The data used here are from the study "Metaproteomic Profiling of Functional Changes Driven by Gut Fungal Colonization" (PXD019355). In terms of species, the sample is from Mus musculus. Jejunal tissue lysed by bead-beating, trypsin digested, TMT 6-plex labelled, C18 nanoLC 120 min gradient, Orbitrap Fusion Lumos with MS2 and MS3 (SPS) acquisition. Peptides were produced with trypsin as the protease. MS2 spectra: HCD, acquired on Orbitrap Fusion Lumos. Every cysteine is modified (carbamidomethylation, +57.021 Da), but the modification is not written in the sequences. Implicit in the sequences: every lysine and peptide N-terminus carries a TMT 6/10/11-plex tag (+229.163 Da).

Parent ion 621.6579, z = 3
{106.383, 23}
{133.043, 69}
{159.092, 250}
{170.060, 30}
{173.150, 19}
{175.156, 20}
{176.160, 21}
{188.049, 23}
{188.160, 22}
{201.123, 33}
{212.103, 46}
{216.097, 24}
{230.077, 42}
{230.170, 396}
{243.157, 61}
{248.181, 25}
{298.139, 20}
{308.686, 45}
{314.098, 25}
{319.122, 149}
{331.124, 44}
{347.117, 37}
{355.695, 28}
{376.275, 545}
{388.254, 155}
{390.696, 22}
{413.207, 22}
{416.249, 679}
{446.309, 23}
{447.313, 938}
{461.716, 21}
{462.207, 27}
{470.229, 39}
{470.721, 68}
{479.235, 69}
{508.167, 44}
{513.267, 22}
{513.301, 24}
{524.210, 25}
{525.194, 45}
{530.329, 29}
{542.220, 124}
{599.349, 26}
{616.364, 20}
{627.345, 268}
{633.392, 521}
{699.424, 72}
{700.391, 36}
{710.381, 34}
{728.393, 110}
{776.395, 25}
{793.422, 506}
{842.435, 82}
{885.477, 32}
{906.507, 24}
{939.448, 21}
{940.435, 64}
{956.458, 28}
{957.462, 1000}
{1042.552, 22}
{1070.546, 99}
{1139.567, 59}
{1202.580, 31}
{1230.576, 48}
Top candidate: WPNTNDICWAK
Confidence: confident
Calculated monoisotopic mass: 1861.9551 Da
Mass error: -1.7 ppm
Matched intensity: 86%
Protein: Sucrase-isomaltase, intestinal (Sis, F8VQM5)
Protein positions: 1314-1324
Organism: Mus musculus
Observed mass: 1861.952 Da
Stretches of unproven order: none
Labelled peaks: 133.043 = imm(C(cam)), 159.092 = imm(W), 212.103 = PN internal, 216.097 = NT internal, 230.077 = ND internal, 230.170 = cleaved tag, 308.686 = y3-NH3++, 319.122 = CW-CO internal, 331.124 = TND internal, 347.117 = CW internal, 376.275 = y1, 388.254 = a1, 416.249 = b1, 447.313 = y2, 513.301 = b2, 542.220 = PNTND internal, 599.349 = a3, 616.364 = y3-NH3, 627.345 = b3, 633.392 = y3, 710.381 = b4-H2O, 728.393 = b4, 776.395 = y4-NH3, 793.422 = y4, 842.435 = b5, 906.507 = y5, 939.448 = b6-H2O, 940.435 = b6-NH3, 957.462 = b6, 1042.552 = a7, 1070.546 = b7, 1202.580 = a8, 1230.576 = b8